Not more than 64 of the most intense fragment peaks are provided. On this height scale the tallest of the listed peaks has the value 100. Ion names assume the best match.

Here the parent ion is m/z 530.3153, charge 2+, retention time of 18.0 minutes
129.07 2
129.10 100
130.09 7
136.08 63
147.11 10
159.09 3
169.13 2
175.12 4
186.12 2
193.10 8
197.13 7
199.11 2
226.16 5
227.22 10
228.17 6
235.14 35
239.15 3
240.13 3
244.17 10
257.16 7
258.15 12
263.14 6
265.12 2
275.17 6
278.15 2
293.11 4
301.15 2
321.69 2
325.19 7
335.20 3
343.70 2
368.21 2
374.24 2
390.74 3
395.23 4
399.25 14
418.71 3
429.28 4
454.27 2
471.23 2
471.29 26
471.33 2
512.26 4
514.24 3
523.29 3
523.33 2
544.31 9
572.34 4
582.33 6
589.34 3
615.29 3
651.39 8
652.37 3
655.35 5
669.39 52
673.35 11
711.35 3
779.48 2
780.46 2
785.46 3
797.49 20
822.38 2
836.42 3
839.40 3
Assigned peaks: 147.11 y1 +K; 275.17 y2 +Q; 374.24 y3 +V; 471.29 y4 +P; 572.34 y5 +T; 669.39 y6 +P; 335.20 y6++; 797.49 y7 +K; 399.25 y7++; 263.14 b2 +YV; 589.34 b5 +KPT; 343.70 b6++ +P; 785.46 b7 +V; 129.10 y1-H2O; 130.09 y1-NH3; 257.16 y2-H2O; 258.15 y2-NH3; 454.27 y4-NH3; 651.39 y6-H2O; 652.37 y6-NH3; 779.48 y7-H2O; 780.46 y7-NH3; 390.74 y7-NH3++; 235.14 a2; 169.13 internal PV-CO; 197.13 internal PV; 199.11 internal PT; 226.16 internal KP; 228.17 internal VK; 325.19 internal PVQ; 395.23 internal PTPV; 523.29 internal PTPVQ; 136.08 imm. Y
Interpretation: YVKPTPVQK - 0.99
Modifications: none; Calculated monoisotopic mass: 1058.6124 Da; Bonds covered: 7 of 8; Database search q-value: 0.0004; Taxon: Danio rerio; Observed mass: 1058.616 Da; Termini: one end was not made by the enzyme; Stretches of unproven order: Y1-V2

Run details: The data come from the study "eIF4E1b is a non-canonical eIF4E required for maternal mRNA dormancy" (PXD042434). The sample comes from Danio rerio. Digestion of the proteins employed trypsin. Frag. method: HCD.